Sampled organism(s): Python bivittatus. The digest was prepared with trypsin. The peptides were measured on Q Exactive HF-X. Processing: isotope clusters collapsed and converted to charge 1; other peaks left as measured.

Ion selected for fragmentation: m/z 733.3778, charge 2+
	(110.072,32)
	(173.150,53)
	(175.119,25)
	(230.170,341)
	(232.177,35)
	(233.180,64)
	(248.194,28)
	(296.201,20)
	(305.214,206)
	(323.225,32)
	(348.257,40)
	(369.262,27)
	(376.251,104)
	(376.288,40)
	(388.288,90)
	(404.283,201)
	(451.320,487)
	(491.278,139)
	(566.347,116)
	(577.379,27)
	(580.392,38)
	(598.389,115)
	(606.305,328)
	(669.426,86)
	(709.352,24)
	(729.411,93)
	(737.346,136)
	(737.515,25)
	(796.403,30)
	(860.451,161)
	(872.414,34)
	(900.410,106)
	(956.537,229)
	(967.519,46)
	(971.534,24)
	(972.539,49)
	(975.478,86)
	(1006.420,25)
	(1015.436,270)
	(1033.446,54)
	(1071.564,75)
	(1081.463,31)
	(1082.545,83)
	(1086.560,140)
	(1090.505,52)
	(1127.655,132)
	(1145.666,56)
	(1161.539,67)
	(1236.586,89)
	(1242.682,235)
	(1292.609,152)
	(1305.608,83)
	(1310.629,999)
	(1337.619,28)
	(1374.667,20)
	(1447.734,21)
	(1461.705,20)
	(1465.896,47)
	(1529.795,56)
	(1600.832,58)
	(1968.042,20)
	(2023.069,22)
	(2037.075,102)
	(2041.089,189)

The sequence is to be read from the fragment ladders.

Since the precursor at m/z 733.3778 has charge 2+, its neutral mass is 1464.741 Da.

y series, read from the C-terminus, beginning at water plus a proton (19.018):
y1 451.320: +432.302 = K(+304.21)
y2 566.347: +115.027 = D
y3 729.411: +163.064 = Y
y4 860.451: +131.040 = M
y5 975.478: +115.027 = D
y6 1090.505: +115.027 = D
Step from the final y ion to the whole peptide (MH+): 375.24 = A with the terminal +304.21

b series, N-terminal residue first, counted from a proton (1.007):
b1 376.251: +375.244 = A with the terminal +304.21
b2 491.278: +115.027 = D
b3 606.305: +115.027 = D
b4 737.346: +131.041 = M
b5 900.410: +163.064 = Y
b6 1015.436: +115.026 = D
The last b ion falls 432.30 short of MH+ minus water, which corresponds to K(+304.21)

The matched peptide is [TMTpro]-ADDMYDK[TMTpro], calculated mass 1464.742 Da.

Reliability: very high, 99%
What each peak is: 305.214 is tag ion, 348.257 is a(1), 376.251 is b(1), 451.320 is y(1), 491.278 is b(2), 566.347 is y(2), 606.305 is b(3), 709.352 is a(4), 729.411 is y(3), 737.346 is b(4), 860.451 is y(4), 872.414 is a(5), 900.410 is b(5), 975.478 is y(5), 1015.436 is b(6), 1090.505 is y(6)